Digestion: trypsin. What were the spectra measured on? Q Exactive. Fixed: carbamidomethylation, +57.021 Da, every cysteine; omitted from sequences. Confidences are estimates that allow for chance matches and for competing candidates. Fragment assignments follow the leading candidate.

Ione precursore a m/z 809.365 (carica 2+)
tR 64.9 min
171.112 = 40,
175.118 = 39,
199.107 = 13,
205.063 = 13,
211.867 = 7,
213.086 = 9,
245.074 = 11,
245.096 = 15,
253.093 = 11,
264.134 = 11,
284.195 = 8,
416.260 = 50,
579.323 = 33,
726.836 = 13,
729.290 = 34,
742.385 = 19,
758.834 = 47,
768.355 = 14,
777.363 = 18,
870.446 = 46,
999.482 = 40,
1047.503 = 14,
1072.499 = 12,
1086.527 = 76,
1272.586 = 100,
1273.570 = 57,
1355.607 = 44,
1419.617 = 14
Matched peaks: 175.118 (y1), 416.260 (y4), 579.323 (y5), 742.385 (y6), 870.446 (y7), 999.482 (y8), 1086.527 (y9), 1272.586 (y11), 1419.617 (y12), 758.834 (y13(2+)), 199.107 (b2), 726.836 (y13-64(2+)), 171.112 (a2), 777.363 (parent-64(2+)), 205.063 (internal-M[Oxidation]G), 245.096 (internal-PM[Oxidation])
Best candidate: TPM[Oxidation]GESEQYYGALR (prob. 0.99)
Modifications: oxidation on M3; Elemental formula: C69H104N18O25S; Monoisotopic mass: 1616.7141 Da; Bond coverage: 10 of 13; Observed mass: 1616.715 Da